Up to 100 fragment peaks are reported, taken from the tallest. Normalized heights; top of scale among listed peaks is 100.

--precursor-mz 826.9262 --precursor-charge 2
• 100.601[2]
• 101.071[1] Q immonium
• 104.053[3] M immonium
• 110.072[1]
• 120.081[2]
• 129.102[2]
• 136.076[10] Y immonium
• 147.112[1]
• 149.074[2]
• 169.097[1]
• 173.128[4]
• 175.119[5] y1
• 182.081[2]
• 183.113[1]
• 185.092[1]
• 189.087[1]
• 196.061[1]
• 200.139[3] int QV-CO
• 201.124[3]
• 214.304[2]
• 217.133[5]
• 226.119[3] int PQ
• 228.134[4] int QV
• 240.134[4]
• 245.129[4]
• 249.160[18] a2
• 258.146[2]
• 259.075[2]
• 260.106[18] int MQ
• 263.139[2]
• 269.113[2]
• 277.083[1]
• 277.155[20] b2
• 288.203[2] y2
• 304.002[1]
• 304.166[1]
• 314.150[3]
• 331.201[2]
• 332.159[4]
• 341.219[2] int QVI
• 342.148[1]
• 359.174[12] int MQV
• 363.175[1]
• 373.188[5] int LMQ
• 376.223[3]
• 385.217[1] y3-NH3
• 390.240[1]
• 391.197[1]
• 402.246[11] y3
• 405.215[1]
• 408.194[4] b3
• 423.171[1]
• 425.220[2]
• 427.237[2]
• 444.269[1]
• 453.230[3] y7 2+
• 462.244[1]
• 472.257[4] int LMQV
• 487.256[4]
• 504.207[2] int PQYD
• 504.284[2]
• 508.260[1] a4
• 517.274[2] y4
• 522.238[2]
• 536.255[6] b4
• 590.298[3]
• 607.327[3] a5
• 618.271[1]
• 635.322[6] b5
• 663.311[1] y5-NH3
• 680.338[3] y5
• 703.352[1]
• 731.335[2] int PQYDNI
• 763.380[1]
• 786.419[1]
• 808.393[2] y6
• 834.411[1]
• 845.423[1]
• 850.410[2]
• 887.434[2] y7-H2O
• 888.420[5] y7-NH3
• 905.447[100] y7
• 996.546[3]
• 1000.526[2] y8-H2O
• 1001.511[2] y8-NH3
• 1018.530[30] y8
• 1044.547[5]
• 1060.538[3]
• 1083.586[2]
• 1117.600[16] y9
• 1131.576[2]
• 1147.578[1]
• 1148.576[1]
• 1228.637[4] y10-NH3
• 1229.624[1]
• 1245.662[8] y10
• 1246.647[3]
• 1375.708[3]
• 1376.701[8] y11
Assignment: YLMQVIPQYDNIR (0.99)
Modifications: none; Chemical formula: C75H117N19O21S; Calculated monoisotopic mass: 1651.8392 Da; Matched intensity: 73%; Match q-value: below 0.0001; Protein match: 2,3,4,5-tetrahydropyridine-2,6-dicarboxylate N-succinyltransferase (dapD, A0AAI8MPJ1); Species: Helicobacter cinaedi; Measured neutral mass: 1651.838 Da

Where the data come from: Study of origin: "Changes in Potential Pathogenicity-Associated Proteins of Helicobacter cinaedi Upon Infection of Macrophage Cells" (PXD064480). Biological source: Helicobacter cinaedi CCUG 18818 = ATCC BAA-847. Conditions of this sample: strain: ATCC BAA-847. The enzyme used for digestion was trypsin. Data were collected on Q Exactive HF.